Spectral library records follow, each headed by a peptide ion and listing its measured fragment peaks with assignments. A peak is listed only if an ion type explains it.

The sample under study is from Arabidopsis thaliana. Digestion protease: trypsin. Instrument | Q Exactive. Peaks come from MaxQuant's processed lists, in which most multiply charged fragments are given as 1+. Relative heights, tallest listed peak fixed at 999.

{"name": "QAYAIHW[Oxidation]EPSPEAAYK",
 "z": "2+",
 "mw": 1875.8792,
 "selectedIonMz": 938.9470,
 "data": [[129.101, 81, "y1-H2O"], [130.085, 36, "y1-NH3"], [136.075, 198, "imm Y"], [147.112, 113, "y1"], [200.102, 54, "b2"], [227.101, 76, "int(EP)"], [298.137, 128, "int(PEA)"], [306.142, 41, "int(AYA)"], [310.174, 301, "y2"], [340.138, 52, "int(HW[Oxidation])"], [346.138, 164, "b3-NH3"], [363.164, 154, "b3"], [381.211, 160, "y3"], [411.185, 40, "int(EPSP)"], [416.190, 97, "b4-H2O"], [417.175, 145, "b4-NH3"], [434.200, 273, "b4"], [452.247, 223, "y4"], [469.179, 74, "int(HW[Oxidation]E)"], [482.222, 31, "int(PSPEA)"], [519.288, 60, "a5"], [529.274, 53, "b5-H2O"], [547.284, 59, "b5"], [582.264, 27, "int(IHW[Oxidation]E)"], [600.275, 27, "b10²⁺"], [667.316, 126, "b6-NH3"], [678.339, 201, "y6"], [684.343, 124, "b6"], [713.325, 31, "b12²⁺"], [722.344, 45, "y12²⁺"], [748.839, 46, "b13²⁺"], [757.859, 28, "y13²⁺"], [839.395, 42, "y14²⁺"], [862.425, 662, "y8"], [869.388, 88, "b7-NH3"], [886.414, 101, "b7"], [929.937, 421, "prec-H2O²⁺"], [973.455, 77, "y9-H2O"], [991.467, 185, "y9"], [997.448, 24, "b8-H2O"], [998.428, 251, "b8-NH3"], [1015.455, 158, "b8"], [1175.533, 112, "y10-H2O"], [1193.541, 366, "y10"], [1199.531, 39, "b10"], [1312.586, 26, "y11-H2O"], [1330.596, 999, "y11"], [1408.612, 24, "b12-NH3"], [1443.678, 30, "y12"], [1478.659, 122, "b13-H2O"], [1514.725, 24, "y13"], [1549.700, 137, "b14-H2O"], [1550.684, 141, "b14-NH3"], [1876.879, 900, "prec"]]}
Match probability: 90%

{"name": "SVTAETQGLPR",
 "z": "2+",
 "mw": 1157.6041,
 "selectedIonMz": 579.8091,
 "data": [[145.096, 29, "int(TA-CO)"], [159.112, 229, "a2"], [173.091, 21, "int(TA)"], [187.107, 94, "b2"], [255.143, 19, "y2-NH3"], [270.143, 33, "b3-H2O"], [272.170, 120, "y2"], [287.133, 31, "int(TQG)"], [288.154, 37, "b3"], [302.132, 16, "int(TAE)"], [341.179, 24, "b4-H2O"], [442.274, 205, "y4"], [477.752, 70, "y9-H2O²⁺"], [570.331, 77, "y5"], [671.380, 529, "y6"], [782.411, 47, "y7-H2O"], [800.420, 604, "y7"], [871.456, 501, "y8"], [972.504, 999, "y9"]]}
Match probability: 99%

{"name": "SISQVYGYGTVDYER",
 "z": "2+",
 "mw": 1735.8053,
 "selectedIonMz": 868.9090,
 "data": [[136.075, 29, "imm Y"], [173.128, 148, "a2"], [175.118, 54, "y1"], [183.113, 13, "b2-H2O"], [201.122, 153, "b2"], [216.097, 216, "int(SQ)"], [270.143, 30, "b3-H2O"], [297.154, 13, "int(SQV-H2O)"], [315.165, 130, "int(SQV)"], [398.202, 104, "b4-H2O"], [416.212, 77, "b4"], [467.223, 103, "y3"], [487.284, 31, "a5"], [497.269, 53, "b5-H2O"], [515.281, 111, "b5"], [582.248, 83, "y4"], [681.317, 22, "y5"], [782.362, 28, "y6"], [839.385, 378, "y7"], [1002.448, 140, "y8"], [1059.470, 756, "y9"], [1222.530, 999, "y10"], [1321.599, 206, "y11"], [1536.685, 30, "y13"]]}
Match probability: 99%

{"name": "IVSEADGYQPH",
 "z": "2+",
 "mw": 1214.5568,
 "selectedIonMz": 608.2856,
 "data": [[136.074, 58, "imm Y"], [156.075, 101, "y1"], [185.163, 942, "a2"], [213.157, 257, "b2"], [235.116, 233, "y2-H2O"], [253.127, 999, "y2"], [364.160, 116, "y3-NH3"], [601.267, 341, "y5"], [787.330, 225, "y7"], [1003.403, 976, "y9"]]}
Match probability: 99%